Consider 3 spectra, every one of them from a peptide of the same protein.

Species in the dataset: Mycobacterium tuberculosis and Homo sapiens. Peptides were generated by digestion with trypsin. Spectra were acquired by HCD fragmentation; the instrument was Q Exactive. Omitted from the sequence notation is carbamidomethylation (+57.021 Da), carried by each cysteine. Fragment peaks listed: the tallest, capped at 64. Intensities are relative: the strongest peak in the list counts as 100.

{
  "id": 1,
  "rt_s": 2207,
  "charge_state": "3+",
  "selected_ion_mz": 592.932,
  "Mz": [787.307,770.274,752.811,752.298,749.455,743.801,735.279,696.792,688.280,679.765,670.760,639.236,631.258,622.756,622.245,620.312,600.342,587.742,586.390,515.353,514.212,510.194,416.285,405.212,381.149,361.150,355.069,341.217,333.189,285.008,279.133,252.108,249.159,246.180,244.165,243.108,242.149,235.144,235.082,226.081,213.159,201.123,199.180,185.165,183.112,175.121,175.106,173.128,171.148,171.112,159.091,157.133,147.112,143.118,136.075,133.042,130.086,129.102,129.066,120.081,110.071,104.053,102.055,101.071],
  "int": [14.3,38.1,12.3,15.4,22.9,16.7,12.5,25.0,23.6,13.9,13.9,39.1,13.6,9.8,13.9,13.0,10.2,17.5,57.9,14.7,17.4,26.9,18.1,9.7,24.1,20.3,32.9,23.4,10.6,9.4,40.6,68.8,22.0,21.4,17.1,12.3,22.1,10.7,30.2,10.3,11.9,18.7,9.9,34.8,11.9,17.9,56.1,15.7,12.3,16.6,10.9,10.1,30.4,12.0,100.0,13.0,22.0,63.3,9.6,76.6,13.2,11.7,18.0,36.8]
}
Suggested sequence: NHEEEMKEFSNQVVG
ID confidence: 0.99
Runners-up: -
Explained peaks: 175.106 y2 +VG | 252.108 b2 +NH | 381.149 b3 +E | 510.194 b4 +E | 639.236 b5 +E | 770.274 b6 +M | 514.212 b8++ +KE | 587.742 b9++ +F | 631.258 b10++ +S | 688.280 b11++ +N | 752.298 b12++ +Q | 235.082 b2-NH3 | 622.245 b10-H2O++ | 622.756 b10-NH3++ | 679.765 b11-NH3++ | 743.801 b12-NH3++ | 405.212 internal KEF | 101.071 Q immonium | 102.055 E immonium | 104.053 M immonium | 110.071 H immonium | 120.081 F immonium

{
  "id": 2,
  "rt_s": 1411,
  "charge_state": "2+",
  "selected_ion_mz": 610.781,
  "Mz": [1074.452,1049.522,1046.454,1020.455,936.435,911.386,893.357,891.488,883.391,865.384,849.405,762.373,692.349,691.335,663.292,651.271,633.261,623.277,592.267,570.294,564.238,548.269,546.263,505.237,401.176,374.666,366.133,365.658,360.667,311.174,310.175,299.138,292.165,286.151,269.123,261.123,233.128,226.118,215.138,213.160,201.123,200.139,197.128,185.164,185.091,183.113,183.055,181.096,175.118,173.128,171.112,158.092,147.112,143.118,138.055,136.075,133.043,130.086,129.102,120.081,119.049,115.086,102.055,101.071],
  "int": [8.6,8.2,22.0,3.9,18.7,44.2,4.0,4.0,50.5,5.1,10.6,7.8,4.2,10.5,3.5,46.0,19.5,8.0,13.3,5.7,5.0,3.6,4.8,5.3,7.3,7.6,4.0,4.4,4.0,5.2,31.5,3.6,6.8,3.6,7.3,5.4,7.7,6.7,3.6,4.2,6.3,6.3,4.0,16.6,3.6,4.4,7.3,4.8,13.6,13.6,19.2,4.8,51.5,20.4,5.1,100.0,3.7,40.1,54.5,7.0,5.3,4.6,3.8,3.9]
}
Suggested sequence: ERDYSPYYK
ID confidence: 0.99
Runners-up: -
Explained peaks: 147.112 y1 +K | 310.175 y2 +Y | 570.294 y4 +PY | 546.263 y8++ | 286.151 b2 +ER | 401.176 b3 +D | 564.238 b4 +Y | 651.271 b5 +S | 374.666 b6++ +P | 911.386 b7 +Y | 1074.452 b8 +Y | 129.102 y1-H2O | 130.086 y1-NH3 | 292.165 y2-H2O | 269.123 b2-NH3 | 633.261 b5-H2O | 365.658 b6-H2O++ | 102.055 a1 | 623.277 a5 | 883.391 a7 | 1046.454 a8 | 185.091 internal SP | 233.128 internal PY-CO | 261.123 internal PY | 136.075 Y immonium

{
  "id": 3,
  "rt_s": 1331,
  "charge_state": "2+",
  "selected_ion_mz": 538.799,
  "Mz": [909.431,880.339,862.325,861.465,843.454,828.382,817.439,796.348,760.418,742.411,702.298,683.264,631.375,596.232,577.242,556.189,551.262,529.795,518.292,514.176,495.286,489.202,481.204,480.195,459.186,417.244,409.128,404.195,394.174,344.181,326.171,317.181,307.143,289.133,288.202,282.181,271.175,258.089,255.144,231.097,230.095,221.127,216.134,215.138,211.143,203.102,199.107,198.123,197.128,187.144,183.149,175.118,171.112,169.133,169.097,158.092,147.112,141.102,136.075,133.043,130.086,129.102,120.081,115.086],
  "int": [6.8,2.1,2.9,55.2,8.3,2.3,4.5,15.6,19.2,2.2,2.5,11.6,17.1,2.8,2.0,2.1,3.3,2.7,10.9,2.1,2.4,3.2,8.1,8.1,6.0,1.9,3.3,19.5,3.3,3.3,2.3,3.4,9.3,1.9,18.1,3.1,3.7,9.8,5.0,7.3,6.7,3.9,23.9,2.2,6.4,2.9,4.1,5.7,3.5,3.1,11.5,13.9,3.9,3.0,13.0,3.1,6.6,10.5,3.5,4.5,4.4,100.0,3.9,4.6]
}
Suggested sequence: SKTEITELR
ID confidence: 0.99
Runners-up: -
Explained peaks: 175.118 y1 +R | 288.202 y2 +L | 417.244 y3 +E | 518.292 y4 +T | 631.375 y5 +I | 760.418 y6 +E | 861.465 y7 +T | 495.286 y8++ +K | 216.134 b2 +SK | 317.181 b3 +T | 158.092 y1-NH3 | 271.175 y2-NH3 | 742.411 y6-H2O | 843.454 y7-H2O | 198.123 b2-H2O | 199.107 b2-NH3 | 529.795 prec-H2O++ | 326.171 internal TEI-H2O | 344.181 internal TEI

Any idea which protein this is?
Keratin, type I cytoskeletal 13 (KRT13, P13646, Homo sapiens).

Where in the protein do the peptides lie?
ERDYSPYYK (149-157), NHEEEMKEFSNQVVG (242-256), SKTEITELR (317-325).

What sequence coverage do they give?
The coverage comes to 33 of 458 residues, or 7%.